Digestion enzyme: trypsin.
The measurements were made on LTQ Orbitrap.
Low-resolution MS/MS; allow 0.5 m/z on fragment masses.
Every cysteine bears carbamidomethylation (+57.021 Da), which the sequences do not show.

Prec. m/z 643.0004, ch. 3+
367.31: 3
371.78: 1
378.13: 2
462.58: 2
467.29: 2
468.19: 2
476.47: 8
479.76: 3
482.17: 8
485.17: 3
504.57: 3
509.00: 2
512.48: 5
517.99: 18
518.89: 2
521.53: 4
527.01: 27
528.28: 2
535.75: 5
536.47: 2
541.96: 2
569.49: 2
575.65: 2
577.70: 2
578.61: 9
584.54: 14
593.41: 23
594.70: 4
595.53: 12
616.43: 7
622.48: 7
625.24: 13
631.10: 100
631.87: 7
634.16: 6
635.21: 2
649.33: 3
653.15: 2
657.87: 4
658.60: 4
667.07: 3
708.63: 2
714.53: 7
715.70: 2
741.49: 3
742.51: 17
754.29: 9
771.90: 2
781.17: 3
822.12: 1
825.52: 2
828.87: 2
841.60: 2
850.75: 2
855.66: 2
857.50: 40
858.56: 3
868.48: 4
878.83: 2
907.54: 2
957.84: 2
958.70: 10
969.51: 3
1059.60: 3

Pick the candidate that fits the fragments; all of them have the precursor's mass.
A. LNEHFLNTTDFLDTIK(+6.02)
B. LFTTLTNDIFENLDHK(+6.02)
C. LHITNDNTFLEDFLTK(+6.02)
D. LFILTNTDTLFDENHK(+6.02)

Candidate A, LNEHFLNTTDFLDTIK(+6.02). Tally of matched b and y ions: 20 for A, 3 for B, 5 for C and 1 for D.

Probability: 99%
Marked peaks: 367.31 (y(3)), 476.47 (b(8)-18(2+) or b(4)-18), 479.76 (y(8)(2+)), 482.17 (y(4)), 527.01 (b(9)-18(2+)), 584.54 (b(10)-18(2+)), 593.41 (b(10)(2+)), 595.53 (y(5)), 667.07 (b(11)(2+)), 742.51 (y(6)), 754.29 (b(6)), 857.50 (y(7)), 858.56 (y(7) iso1), 868.48 (b(7)), 907.54 (y(15)(2+)), 958.70 (y(8)), 969.51 (b(8)), 1059.60 (y(9))